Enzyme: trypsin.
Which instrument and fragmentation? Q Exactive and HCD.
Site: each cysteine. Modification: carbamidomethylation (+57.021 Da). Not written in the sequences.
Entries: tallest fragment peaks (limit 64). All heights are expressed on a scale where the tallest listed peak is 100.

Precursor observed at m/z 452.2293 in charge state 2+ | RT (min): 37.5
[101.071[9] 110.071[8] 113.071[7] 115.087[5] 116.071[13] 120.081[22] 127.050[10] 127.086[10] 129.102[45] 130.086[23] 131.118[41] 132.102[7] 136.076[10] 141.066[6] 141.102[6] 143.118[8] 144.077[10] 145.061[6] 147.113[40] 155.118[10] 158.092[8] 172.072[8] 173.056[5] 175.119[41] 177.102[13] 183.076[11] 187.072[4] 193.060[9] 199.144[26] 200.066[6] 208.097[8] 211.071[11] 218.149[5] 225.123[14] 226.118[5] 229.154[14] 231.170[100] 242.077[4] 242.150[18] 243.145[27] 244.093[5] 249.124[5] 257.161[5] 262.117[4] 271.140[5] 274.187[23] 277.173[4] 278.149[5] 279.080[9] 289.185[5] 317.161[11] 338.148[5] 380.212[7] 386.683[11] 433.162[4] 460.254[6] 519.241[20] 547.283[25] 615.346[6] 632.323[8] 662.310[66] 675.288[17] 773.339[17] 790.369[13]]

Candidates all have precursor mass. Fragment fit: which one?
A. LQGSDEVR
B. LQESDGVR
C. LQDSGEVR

C; LQDSGEVR.

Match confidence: 0.99
Matched peaks: immonium Q = 101.071 | y1-NH3 = 158.092 | y1 = 175.119 | b2-NH3 = 225.123 | b2 = 242.150 | y2-NH3 = 257.161 | y2 = 274.187 | y7-H2O 2+ = 386.683 | y4 = 460.254 | y5 = 547.283 | y6 = 662.310 | y7-NH3 = 773.339 | y7 = 790.369